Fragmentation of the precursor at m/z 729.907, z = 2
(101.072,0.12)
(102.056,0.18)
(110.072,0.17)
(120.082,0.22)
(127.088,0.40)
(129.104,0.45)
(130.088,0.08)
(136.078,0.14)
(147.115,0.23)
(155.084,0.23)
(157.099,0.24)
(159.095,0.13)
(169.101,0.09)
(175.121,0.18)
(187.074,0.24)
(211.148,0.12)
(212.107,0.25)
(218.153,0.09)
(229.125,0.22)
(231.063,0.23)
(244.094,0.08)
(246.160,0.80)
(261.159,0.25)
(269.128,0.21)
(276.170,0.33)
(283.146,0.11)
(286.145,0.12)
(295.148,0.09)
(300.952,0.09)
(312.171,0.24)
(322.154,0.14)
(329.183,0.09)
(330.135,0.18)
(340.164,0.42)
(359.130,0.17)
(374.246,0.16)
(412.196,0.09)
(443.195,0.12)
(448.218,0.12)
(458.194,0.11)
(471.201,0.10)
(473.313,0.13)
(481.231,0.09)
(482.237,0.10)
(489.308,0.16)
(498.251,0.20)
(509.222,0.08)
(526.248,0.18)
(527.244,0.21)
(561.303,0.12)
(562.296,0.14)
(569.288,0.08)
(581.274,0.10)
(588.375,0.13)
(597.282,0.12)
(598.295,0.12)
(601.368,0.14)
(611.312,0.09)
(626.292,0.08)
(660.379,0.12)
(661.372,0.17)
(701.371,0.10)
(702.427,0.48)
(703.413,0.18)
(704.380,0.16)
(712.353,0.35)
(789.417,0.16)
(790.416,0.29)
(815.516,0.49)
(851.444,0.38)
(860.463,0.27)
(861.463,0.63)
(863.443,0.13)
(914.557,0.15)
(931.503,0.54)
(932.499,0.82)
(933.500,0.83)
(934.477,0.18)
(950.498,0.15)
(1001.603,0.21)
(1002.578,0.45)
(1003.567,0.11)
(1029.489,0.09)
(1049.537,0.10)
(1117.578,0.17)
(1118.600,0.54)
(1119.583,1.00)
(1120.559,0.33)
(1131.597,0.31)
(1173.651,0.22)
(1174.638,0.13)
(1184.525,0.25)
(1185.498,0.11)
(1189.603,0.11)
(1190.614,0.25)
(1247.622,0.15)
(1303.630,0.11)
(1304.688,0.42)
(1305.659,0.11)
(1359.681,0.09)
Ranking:
- VGEGDSVITQVLNK [very likely, 90%]
Elemental formula: C62H107N17O23; Explained intensity: 17%; Protein: PC4 and SFRS1-interacting protein (PSIP1, O75475); Species: Homo sapiens; Neutral mass: 1457.799 Da; Cleavage: one end was not made by the enzyme
Matched peaks: 101.072 [imm. Q], 102.056 [imm. E], 129.104 [a2], 130.088 [y1-NH3], 147.115 [y1], 157.099 [b2], 261.159 [y2], 286.145 [b3], 374.246 [y3], 458.194 [b5], 473.313 [y4], 601.368 [y5], 626.292 [b7-H2O], 702.427 [y6], 815.516 [y7], 914.557 [y8], 1001.603 [y9], 1173.651 [y11]

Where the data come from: The sample was sourced from Homo sapiens. Experimental condition: strain: HK-2; material: cells; treatment: sodium oxalate. enzyme=trypsin. The instrument was Q Exactive, and the fragmentation method was HCD.